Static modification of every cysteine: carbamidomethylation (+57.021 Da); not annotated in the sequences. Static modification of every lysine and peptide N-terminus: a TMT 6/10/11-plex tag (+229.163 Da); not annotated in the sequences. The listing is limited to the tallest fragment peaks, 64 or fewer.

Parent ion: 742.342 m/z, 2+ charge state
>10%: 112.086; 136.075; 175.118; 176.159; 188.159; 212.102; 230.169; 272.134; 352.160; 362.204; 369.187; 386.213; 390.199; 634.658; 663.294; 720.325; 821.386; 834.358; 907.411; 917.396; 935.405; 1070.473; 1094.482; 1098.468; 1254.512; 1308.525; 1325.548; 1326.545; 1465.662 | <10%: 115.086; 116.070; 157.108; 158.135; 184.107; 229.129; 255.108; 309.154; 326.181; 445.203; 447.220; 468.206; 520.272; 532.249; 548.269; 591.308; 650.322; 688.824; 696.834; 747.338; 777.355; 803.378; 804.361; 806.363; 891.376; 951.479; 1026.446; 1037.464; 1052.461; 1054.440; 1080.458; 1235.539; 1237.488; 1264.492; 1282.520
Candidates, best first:
- CGTDGNTYPNR (confidence 0.99)
Modified residues: only the fixed ones
Chemical formula: C57[13C]4H95N18[15N]O22S
Matched intensity: 65%
Bond coverage: 8 of 10
Protein's organism: Nematostella vectensis
Neutral mass: 1482.669 Da
Cleavage: one end was not made by the enzyme
Order taken from the database: G5-N6, P9-N10
Matched peaks: y1 = 175.118, y3 = 386.213, y5 = 650.322, y7 = 821.386, y9 = 1037.464, y10 = 1094.482, b1 = 390.199, b2 = 447.220, b3 = 548.269, b4 = 663.294, b6 = 834.358, b7 = 935.405, b8 = 1098.468, y1-18 = 157.108, y2-17 = 272.134, y3-17 = 369.187, y4-17 = 532.249, y6-17 = 747.338, y7-18 = 803.378, y7-17 = 804.361, b7-18 = 917.396, b8-18 = 1080.458, a1 = 362.204, a3 = 520.272, a6 = 806.363, a7 = 907.411, a8 = 1070.473, internal-PN-28 = 184.107, internal-PN = 212.102, immonium R-17 = 112.086, immonium Y = 136.075, whole tag = 230.169

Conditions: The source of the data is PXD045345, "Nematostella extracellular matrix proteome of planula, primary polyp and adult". Species of origin: Nematostella vectensis. Proteins were proteolysed with trypsin. MS instrument: Q Exactive.